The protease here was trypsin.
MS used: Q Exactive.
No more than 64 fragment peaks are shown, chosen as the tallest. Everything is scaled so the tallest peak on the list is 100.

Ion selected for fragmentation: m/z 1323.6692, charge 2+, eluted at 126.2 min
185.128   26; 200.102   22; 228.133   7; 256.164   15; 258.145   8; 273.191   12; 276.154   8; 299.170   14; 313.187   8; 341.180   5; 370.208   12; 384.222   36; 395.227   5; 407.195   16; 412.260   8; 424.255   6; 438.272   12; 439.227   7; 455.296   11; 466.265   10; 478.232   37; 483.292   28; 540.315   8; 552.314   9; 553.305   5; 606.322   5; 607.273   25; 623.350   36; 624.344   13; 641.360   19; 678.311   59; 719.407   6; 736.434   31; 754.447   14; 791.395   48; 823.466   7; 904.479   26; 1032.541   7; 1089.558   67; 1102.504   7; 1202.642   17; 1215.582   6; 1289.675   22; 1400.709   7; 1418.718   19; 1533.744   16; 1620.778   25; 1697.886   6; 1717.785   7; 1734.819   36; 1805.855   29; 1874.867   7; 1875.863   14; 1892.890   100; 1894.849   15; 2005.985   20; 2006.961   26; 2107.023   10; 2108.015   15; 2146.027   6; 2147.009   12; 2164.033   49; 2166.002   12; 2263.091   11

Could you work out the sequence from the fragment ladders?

Converting the precursor at m/z 1323.6692 (2+) to neutral mass gives 2645.324 Da.

Series: y; read from: C-terminus; start: water plus a proton (19.018):
y2 276.154: +257.136 = a gap, perhaps A + W, or E + K, or R + T
y3 407.195: +131.041 = M
y4 478.232: +71.037 = A
y5 607.273: +129.041 = E
y6 678.311: +71.038 = A
y7 791.395: +113.084 = L/I
y8 904.479: +113.084 = L/I
y9 1032.541: +128.062 = Q
y10 1089.558: +57.017 = G
y11 1202.642: +113.084 = L/I
y12 1289.675: +87.033 = S
y13 1418.718: +129.043 = E
y14 1533.744: +115.026 = D
y15 1620.778: +87.034 = S
y16 1734.819: +114.041 = N
y17 1805.855: +71.036 = A
y18 1892.890: +87.035 = S
y19 2005.985: +113.095 = L/I
y20 2107.023: +101.038 = T
y21 2164.033: +57.010 = G
y22 2263.091: +99.058 = V
What is left from the last y ion to MH+: 383.24 = unidentified residues

The b ladder begins at 1.007 (a proton) and is read from the N-terminus:
b2 185.128: +184.121 = a gap, perhaps A + L/I
b3 256.164: +71.036 = A
b4 384.222: +128.058 = Q
b5 483.292: +99.070 = V
b6 540.315: +57.023 = G
b7 641.360: +101.045 = T
b8 754.447: +113.087 = L/I

The steps fix {184.121}AQVGTLSANSDESLGQLLAEAM{257.136}, where a mass stands for residues that they leave open. I and L are not distinguished.

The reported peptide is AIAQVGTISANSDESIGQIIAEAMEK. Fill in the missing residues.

- AI: calculated 184.121, observed 184.121
- EK: calculated 257.138, observed 257.136
Whole peptide: calculated 2645.322 Da, measured 2645.324.

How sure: almost certain
What each peak is:
- b2, 185.128
- int AQ, 200.102
- int QV, 228.133
- b3, 256.164
- y2-H2O, 258.145
- y2, 276.154
- int AQV, 299.170
- int IAQ, 313.187
- b4, 384.222
- y3, 407.195
- a5, 455.296
- b5-NH3, 466.265
- y4, 478.232
- b5, 483.292
- b6, 540.315
- y5, 607.273
- b7-H2O, 623.350
- b7, 641.360
- y6, 678.311
- b8-H2O, 736.434
- b8, 754.447
- y7, 791.395
- b9-H2O, 823.466
- y8, 904.479
- y9, 1032.541
- y10, 1089.558
- y11, 1202.642
- y12, 1289.675
- y13-H2O, 1400.709
- y13, 1418.718
- y14, 1533.744
- y15, 1620.778
- y16-NH3, 1717.785
- y16, 1734.819
- y17, 1805.855
- y18-H2O, 1874.867
- y18-NH3, 1875.863
- y18, 1892.890
- y19, 2005.985
- y20, 2107.023
- y20 isotope, 2108.015
- y21-H2O, 2146.027
- y21-NH3, 2147.009
- y21, 2164.033
- y22, 2263.091